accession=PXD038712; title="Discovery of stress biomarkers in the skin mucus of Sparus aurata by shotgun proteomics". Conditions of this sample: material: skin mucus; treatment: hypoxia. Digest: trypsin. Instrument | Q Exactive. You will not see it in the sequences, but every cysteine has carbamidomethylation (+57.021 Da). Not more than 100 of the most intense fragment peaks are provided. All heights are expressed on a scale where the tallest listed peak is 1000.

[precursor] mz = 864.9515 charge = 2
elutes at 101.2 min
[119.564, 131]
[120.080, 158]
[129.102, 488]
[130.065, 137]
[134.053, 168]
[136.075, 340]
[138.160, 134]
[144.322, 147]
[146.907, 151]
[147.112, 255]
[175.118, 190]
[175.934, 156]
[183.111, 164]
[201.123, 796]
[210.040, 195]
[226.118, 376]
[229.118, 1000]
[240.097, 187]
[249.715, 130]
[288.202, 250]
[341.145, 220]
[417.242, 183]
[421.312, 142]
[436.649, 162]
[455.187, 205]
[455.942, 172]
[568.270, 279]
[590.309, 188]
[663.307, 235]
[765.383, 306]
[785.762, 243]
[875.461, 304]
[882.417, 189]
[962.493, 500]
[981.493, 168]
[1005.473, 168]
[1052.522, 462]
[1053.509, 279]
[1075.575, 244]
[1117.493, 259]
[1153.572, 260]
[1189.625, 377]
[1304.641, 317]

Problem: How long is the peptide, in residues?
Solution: Peptide length = 15 residues.

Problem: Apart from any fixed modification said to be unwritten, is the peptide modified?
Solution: The answer is no.

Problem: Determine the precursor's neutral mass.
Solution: Subtract 1.00728 from the m/z and multiply the result by 2: 1727.888 Da.

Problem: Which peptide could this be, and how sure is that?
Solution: AKPQDNLSVIMDEIR (98%)

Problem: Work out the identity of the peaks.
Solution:
* 175.118 = y(1)
* 183.111 = b(2)-NH3
* 288.202 = y(2)
* 341.145 = int. PQD
* 417.242 = y(3)
* 455.187 = int. PQDN
* 568.270 = int. PQDNL
* 590.309 = b(11)-H2O++
* 663.307 = y(5)
* 765.383 = y(13)++
* 875.461 = y(7)
* 962.493 = y(8)
* 1075.575 = y(9)
* 1189.625 = y(10)
* 1304.641 = y(11)

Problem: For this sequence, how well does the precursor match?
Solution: The theoretical m/z is 864.9511, which gives an error of +0.5 ppm.

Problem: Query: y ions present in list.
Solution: y1, y2, y3, y5, y7, y8, y9, y10, y11 and y13.

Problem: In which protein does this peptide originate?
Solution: Keratin 97 (LOC115578798, A0A671TRP5), residues 227 to 241.